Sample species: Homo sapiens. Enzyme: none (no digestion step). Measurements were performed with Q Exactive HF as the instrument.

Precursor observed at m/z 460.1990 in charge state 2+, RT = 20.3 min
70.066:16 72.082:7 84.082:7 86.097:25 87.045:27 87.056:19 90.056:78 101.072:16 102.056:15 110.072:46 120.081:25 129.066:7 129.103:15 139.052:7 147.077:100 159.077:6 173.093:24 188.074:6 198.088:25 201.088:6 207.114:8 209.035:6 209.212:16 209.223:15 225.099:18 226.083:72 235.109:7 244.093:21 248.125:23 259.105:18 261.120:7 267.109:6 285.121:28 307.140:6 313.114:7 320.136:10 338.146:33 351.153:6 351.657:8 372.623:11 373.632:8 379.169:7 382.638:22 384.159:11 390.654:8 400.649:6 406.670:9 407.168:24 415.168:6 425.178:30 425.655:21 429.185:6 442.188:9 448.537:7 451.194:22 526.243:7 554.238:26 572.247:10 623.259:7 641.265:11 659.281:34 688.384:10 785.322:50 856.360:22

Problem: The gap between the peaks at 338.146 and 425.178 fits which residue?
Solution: A gap of 87.032 fits serine (S), residue mass 87.032.

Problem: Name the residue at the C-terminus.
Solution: Residue: alanine (A).

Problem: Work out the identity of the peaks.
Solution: 90.06 [y1] | 147.08 [y2] | 261.12 [y3] | 201.09 [b2] | 338.15 [b3] | 425.18 [b4] | 572.25 [b5] | 659.28 [b6] | 129.07 [y2-H2O] | 244.09 [y3-NH3] | 351.15 [y7-H2O(2+)] | 320.14 [b3-H2O] | 407.17 [b4-H2O] | 554.24 [b5-H2O] | 641.27 [b6-H2O] | 406.67 [b8-H2O(2+)] | 173.09 [a2] | 451.19 [p-H2O(2+)] | 207.11 [internal SF-CO] | 225.10 [internal HS] | 235.11 [internal SF] | 259.11 [internal SNG] | 267.11 [internal EH] | 87.06 [imm(N)] | 102.06 [imm(E)] | 110.07 [imm(H)] | 120.08 [imm(F)]

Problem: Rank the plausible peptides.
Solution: AEHSFSNGA (confident)

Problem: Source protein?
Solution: Chromodomain-helicase-DNA-binding protein 6 (CHD6, Q8TD26), residues 2146 to 2154.

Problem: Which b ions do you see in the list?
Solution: b2, b3, b4, b5 and b6.

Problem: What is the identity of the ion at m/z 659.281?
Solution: m/z: 659.281 | Ion: b6 | Description: the first 6 residues (AEHSFS), charge 1+

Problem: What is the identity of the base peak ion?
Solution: The peak at m/z 147.077 is the ion y2, which here means the last 2 residues (GA), charge 1+.